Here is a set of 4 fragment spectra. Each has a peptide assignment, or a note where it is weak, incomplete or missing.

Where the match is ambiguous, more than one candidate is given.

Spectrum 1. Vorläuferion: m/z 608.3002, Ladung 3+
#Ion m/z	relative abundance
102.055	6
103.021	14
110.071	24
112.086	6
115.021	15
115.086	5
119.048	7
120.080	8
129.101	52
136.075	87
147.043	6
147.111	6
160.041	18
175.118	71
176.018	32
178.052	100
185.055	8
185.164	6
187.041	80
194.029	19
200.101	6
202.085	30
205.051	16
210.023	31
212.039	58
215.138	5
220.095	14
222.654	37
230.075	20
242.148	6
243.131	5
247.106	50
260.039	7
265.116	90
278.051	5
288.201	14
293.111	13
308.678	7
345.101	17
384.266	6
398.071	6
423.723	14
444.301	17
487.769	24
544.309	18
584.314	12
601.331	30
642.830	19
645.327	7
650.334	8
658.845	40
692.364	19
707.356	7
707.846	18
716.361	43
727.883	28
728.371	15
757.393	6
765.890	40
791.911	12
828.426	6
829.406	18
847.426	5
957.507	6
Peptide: EYVDN[Deamidated]NIKTEGDLRR
Certainty: 95%
PTMs: deamidation on N5
Matched intensity: 46%
Cleavages seen: 11 of 14
Observed mass: 1821.879 Da
Peaks accounted for: {"y1": 175.118, "y3": 444.301, "y3^2": 222.654, "y5^2": 308.678, "y7^2": 423.723, "y8^2": 487.769, "y9^2": 544.309, "y10^2": 601.331, "y11^2": 658.845, "y12^2": 716.361, "y13^2": 765.890, "y14^2": 847.426, "b2": 293.111, "y6-NH3": 728.371, "y7-H2O": 828.426, "y7-NH3": 829.406, "y8-NH3": 957.507, "y11-NH3^2": 650.334, "y12-H2O^2": 707.356, "y12-NH3^2": 707.846, "a1": 102.055, "a2": 265.116, "int N[Deamidated]N": 230.075, "int DN[Deamidated]N": 345.101, "imm R-NH3": 112.086, "imm Y": 136.075}

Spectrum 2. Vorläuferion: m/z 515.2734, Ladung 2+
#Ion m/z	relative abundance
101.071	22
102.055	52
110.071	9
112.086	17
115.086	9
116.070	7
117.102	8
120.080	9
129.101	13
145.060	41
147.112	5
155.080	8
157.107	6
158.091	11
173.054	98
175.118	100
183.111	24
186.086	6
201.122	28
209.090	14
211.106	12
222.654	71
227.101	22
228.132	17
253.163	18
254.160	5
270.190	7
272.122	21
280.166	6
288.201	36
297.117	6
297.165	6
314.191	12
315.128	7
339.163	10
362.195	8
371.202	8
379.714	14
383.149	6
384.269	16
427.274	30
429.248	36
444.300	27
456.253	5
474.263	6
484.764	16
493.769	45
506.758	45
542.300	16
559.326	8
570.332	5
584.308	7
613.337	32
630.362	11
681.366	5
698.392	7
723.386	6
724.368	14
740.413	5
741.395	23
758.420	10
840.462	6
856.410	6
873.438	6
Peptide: [Carbamyl]-EVQADIRR
Certainty: 90%
PTMs: carbamylation on the N-terminus
Matched intensity: 60%
Cleavages seen: 6 of 7
Observed mass: 1028.532 Da
Peaks accounted for: {"y1": 175.118, "y3": 444.300, "y4": 559.326, "y4^2": 280.166, "y5": 630.362, "y6": 758.420, "y6^2": 379.714, "y7^2": 429.248, "b1": 173.054, "b2": 272.122, "y1-H2O": 157.107, "y1-NH3": 158.091, "y2-NH3": 314.191, "y3-NH3": 427.274, "y4-NH3": 542.300, "y5-NH3": 613.337, "y6-H2O": 740.413, "y6-NH3": 741.395, "y6-NH3^2": 371.202, "y7-NH3": 840.462, "b3-NH3": 383.149, "a1": 145.060, "p-NH3^2": 506.758, "int VQ": 228.132, "int IR": 270.190, "int QAD": 315.128, "int ADIR": 456.253, "imm Q": 101.071, "imm E": 102.055, "imm R-NH3": 112.086}

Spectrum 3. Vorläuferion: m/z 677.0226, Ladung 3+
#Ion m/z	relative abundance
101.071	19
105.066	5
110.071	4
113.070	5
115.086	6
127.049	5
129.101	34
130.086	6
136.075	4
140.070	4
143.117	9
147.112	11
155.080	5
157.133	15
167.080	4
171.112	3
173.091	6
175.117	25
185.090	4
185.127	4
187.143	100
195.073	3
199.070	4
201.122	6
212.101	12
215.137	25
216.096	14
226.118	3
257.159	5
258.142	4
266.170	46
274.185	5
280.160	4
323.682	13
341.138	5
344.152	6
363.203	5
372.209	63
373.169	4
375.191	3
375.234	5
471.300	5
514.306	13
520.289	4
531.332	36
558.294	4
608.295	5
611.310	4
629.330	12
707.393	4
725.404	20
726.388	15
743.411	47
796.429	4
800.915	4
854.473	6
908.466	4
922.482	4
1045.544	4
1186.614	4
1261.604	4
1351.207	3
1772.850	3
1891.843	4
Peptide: TLSQQTLAATGVDPN[Deamidated]TRVR
Certainty: 99%
PTMs: deamidation on N15
Matched intensity: 71%
Cleavages seen: 8 of 18
Observed mass: 2028.046 Da
Peaks accounted for: {"y1": 175.117, "y2": 274.185, "y4": 531.332, "y4^2": 266.170, "y5^2": 323.682, "y6": 743.411, "y6^2": 372.209, "y11": 1186.614, "y12^2": 629.330, "b2": 215.137, "y2-NH3": 257.159, "y4-NH3": 514.306, "y6-H2O": 725.404, "y6-NH3": 726.388, "y6-H2O^2": 363.203, "a2": 187.143, "int AT-H2O": 155.080, "int LA-CO": 157.133, "int AT": 173.091, "int LA": 185.127, "int LS": 201.122, "int SQ": 216.096, "int TGV": 258.142, "int SQQ": 344.152, "int TGVD": 373.169, "imm Q": 101.071}

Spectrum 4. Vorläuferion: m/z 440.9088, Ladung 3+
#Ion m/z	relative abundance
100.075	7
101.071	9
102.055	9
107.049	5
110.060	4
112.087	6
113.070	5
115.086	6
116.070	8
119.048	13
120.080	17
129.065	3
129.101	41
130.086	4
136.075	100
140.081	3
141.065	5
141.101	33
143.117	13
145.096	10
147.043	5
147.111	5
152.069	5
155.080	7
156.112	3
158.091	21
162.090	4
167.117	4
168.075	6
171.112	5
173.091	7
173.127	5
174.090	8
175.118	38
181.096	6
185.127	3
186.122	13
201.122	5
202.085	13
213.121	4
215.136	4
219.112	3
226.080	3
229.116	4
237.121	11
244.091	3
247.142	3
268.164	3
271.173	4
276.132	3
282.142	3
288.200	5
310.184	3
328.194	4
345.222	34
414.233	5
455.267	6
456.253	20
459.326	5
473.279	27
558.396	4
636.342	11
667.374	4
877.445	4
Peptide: [Carbamidomethyl]-KVEIGTYQGLR
Certainty: 75%
Alternatives: K[Carbamidomethyl]VEIGTYQGLR (prob. 10%); none of these (prob. 15%)
The doubt is over which residue is modified.
Observed mass: 1319.705 Da
Peaks accounted for for the leading candidate: {"y1": 175.118, "y2": 288.200, "y3": 345.222, "y4": 473.279, "y5": 636.342, "b1": 186.122, "b3": 414.233, "y1-NH3": 158.091, "y2-NH3": 271.173, "y3-NH3": 328.194, "y4-H2O": 455.267, "y4-NH3": 456.253, "b2-NH3": 268.164, "b6-H2O": 667.374, "int IG-CO": 143.117, "int IG": 171.112, "int VE-CO": 201.122, "int VE": 229.116, "imm Q": 101.071, "imm E": 102.055, "imm R-NH3": 112.087, "imm Y": 136.075}

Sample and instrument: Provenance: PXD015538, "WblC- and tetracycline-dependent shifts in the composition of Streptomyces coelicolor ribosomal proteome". Organism(s): Streptomyces coelicolor A3(2). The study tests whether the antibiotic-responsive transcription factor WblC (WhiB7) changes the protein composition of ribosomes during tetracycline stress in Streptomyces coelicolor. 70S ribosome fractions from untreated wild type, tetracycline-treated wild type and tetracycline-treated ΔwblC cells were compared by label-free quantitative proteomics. Experimental condition: strain: A3(2); material: 70S ribosome fraction; genotype: wild type; treatment: untreated. Digest: trypsin. Data were collected with HCD fragmentation on Q Exactive.